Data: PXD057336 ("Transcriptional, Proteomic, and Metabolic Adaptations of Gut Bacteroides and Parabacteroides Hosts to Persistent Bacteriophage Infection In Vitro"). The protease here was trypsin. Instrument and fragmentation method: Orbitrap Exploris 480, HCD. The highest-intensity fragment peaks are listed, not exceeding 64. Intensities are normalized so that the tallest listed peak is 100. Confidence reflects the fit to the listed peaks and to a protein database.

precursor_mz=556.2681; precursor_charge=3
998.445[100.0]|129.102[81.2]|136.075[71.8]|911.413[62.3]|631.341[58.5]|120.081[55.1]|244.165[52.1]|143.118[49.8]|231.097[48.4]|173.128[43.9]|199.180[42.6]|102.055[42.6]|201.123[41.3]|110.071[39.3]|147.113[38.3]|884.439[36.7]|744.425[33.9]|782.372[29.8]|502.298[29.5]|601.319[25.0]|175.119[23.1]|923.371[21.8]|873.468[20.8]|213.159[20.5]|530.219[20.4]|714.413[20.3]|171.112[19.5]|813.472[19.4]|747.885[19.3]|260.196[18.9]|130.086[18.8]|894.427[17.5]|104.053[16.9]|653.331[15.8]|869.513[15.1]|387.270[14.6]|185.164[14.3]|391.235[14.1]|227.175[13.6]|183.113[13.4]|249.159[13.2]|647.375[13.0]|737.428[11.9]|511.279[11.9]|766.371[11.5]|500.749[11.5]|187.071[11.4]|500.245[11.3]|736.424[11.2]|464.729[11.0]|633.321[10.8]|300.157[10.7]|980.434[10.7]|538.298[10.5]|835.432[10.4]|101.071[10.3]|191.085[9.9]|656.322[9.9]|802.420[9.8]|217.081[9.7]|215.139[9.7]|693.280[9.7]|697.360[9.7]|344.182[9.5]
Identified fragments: 102.055 = immonium E | 136.075 = immonium Y | 175.119 = y1+ | 387.270 = y3+ | 502.298 = y4+ | 530.219 = b5+ | 631.341 = y5+ | 693.280 = b6+ | 744.425 = y6+ | 873.468 = y7+ | 923.371 = b8+
Suggested sequence: DKGNDYTEIEDLVR
Confidence in the match: almost certain
Modified residues: none; Monoisotopic mass: 1665.7846 Da; Precursor error: -1.3 ppm; Backbone bonds with an ion: 8 of 13; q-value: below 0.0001
Probably mixed in: ISEEDFFPK (2+), giving 147.113 = y1+ | 201.123 = b2+ | 244.165 = y2+ | 391.235 = y3+ | 538.298 = y4+ | 653.331 = y5+ | 782.372 = y6+ | 911.413 = y7+ | 998.445 = y8+